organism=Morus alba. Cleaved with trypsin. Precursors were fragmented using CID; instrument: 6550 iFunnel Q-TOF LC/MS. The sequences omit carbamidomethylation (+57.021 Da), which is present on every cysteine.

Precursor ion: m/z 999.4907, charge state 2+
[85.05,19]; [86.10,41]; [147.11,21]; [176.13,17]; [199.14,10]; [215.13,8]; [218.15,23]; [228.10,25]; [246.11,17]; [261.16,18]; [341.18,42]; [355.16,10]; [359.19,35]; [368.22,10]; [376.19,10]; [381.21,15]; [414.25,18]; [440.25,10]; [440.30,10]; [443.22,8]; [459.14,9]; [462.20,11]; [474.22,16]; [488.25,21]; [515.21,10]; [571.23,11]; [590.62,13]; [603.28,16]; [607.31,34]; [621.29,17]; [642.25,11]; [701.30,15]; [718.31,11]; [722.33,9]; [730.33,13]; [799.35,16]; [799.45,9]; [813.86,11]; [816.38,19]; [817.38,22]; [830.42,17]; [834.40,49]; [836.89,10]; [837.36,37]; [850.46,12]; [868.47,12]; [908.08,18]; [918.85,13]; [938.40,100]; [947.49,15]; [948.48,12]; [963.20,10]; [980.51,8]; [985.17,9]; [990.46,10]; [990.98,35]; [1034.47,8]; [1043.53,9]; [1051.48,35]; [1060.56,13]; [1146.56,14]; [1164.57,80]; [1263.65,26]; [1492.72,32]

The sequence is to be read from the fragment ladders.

The precursor sits at m/z 999.4907 with charge 2+, so the neutral mass is 1996.967 Da.

Reading from the C-terminal end, the y series starts at water plus a proton (19.018):
y1 147.11: +128.09 = K
y2 218.15: +71.04 = A
y3 381.21: +163.06 = Y
y5 607.31: +226.10 = a gap that may be E + P (this step gives no order)
y6 722.33: +115.02 = D
y7 837.36: +115.03 = D
y8 938.40: +101.04 = T
y9 1051.48: +113.08 = L/I
y10 1164.57: +113.09 = L/I
y11 1263.65: +99.08 = V
y13 1492.72: +229.07 = a gap that may be D + N (this step gives no order)
The whole peptide (MH+) lies 505.25 above the last y ion, matching an open gap

The b ladder begins at 1.007 (a proton) and is read from the N-terminus:
b(n) 246.11: +245.10 = a gap that may be M + N (this step gives no order)
b(n) 359.19: +113.08 = L/I
b(n) 621.29: +262.10 = a gap that may be D + F, or M + M (this step gives no order)
b(n) 834.40: +213.11 = a gap that may be G + R, or N + V (this step gives no order)
b(n) 947.49: +113.09 = L/I
b(n) 1060.56: +113.07 = L/I

b 359.19 plus y 1492.72 differs from the neutral mass plus two protons by 147.07 = F
b 621.29 plus y 1492.72 differs from the neutral mass plus two protons by 115.03 = D
b 621.29 plus y 1263.65 differs from the neutral mass plus two protons by 114.04 = N

Putting the steps together: <gap 245.10>LFDNVLLTDD<gap 226.10>YAK. This is not a full sequence. I and L are not distinguished.

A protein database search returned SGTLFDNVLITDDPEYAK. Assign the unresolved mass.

245.10: SGT, 245.101 by calculation
226.10: PE, 226.095 by calculation
Its calculated mass is 1996.963 Da, and the precursor gives 1996.967.

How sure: 99%
Peak assignments: {"938.40": "y8", "1164.57": "y10", "834.40": "b8", "341.18": "b4-H2O", "86.10": "immonium L/I", "837.36": "y7", "1051.48": "y9", "359.19": "b4", "990.98": "prec-NH3++", "607.31": "y5", "1492.72": "y13", "1263.65": "y11", "228.10": "b3-H2O", "218.15": "y2", "817.38": "b8-NH3", "147.11": "y1", "488.25": "b5-H2O", "816.38": "b8-H2O", "261.16": "internal LF", "621.29": "b6", "246.11": "b3", "603.28": "b6-H2O", "381.21": "y3", "947.49": "b9", "1146.56": "y10-H2O", "1060.56": "b10", "718.31": "b7-NH3", "1043.53": "b10-NH3", "722.33": "y6", "1034.47": "y9-NH3"}